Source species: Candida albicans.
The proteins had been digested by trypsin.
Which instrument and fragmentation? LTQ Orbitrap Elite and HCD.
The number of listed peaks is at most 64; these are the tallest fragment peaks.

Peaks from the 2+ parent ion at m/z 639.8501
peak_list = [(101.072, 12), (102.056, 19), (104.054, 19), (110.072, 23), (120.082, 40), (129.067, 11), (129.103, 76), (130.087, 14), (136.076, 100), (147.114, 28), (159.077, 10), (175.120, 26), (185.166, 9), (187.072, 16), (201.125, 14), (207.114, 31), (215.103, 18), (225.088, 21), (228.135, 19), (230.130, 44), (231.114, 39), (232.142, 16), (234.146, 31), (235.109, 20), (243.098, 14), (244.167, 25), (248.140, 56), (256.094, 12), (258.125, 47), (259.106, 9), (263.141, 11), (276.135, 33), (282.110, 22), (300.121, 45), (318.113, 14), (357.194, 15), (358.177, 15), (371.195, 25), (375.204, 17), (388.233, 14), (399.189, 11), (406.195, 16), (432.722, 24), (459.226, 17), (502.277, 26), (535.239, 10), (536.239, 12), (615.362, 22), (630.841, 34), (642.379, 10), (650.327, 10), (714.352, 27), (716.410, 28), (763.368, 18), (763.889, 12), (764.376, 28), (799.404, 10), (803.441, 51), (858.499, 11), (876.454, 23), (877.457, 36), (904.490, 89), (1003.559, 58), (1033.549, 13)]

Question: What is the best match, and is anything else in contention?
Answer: QFVTSTLNGVGR - firm

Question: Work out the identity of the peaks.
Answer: 101.072 a1, 120.082 imm. F, 175.120 y1, 232.142 y2, 248.140 a2, 258.125 b2-H2O, 259.106 b2-NH3, 276.135 b2, 357.194 b3-H2O, 358.177 b3-NH3, 375.204 b3, 388.233 y4, 459.226 b4-NH3, 502.277 y5, 615.362 y6, 630.841 precursor-H2O 2+, 716.410 y7, 803.441 y8, 904.490 y9, 1003.559 y10